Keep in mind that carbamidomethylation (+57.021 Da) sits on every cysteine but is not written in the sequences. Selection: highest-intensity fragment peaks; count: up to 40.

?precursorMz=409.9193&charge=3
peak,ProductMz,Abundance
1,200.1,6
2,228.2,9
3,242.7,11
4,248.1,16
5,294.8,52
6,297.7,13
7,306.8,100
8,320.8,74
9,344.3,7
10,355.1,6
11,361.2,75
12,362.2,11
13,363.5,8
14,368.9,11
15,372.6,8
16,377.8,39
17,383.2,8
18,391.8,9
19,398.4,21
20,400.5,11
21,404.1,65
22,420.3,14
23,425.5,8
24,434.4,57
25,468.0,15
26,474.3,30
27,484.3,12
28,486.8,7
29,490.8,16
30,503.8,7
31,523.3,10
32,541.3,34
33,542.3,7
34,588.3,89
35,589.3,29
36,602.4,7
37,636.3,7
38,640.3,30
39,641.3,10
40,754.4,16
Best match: VRVEGVNILTK [99%]
Elemental formula: C54H98N16O16
Calculated mass: 1226.7347 Da
Precursor mass error: +1.1 ppm
Share of listed intensity explained: 72%
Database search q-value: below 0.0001
Species: Eubacterium limosum
Precursor neutral mass: 1226.736 Da
Order not fixed by the main ion series: V1-R2, G5-V6, T10-K11
Labelled peaks:
m/z 228.2: a2
m/z 242.7: b4++
m/z 248.1: y2
m/z 294.8: y5++
m/z 320.8: b6++
m/z 355.1: b3
m/z 361.2: y3
m/z 362.2: y3 isotope
m/z 372.6: y7++
m/z 377.8: b7++
m/z 404.1: prec-H2O+++
m/z 434.4: b8++
m/z 474.3: y4
m/z 484.3: b4
m/z 486.8: y9++
m/z 490.8: b9++
m/z 541.3: b5 or b10++
m/z 588.3: y5
m/z 589.3: y5 isotope
m/z 640.3: b6
m/z 641.3: b6 isotope
m/z 754.4: b7

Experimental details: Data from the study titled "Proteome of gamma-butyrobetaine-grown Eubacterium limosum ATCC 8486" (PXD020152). The sample was sourced from Eubacterium limosum. Sample conditions: strain: ATCC 8486; genome: CP019962.1; material: cells; treatment: gamma-butyrobetaine as growth substrate; dose: 50 mM; medium: defined anaerobic low salt medium. The sample was digested using trypsin. MS used: Orbitrap Fusion. Expect fragment mass errors of up to 0.5 m/z.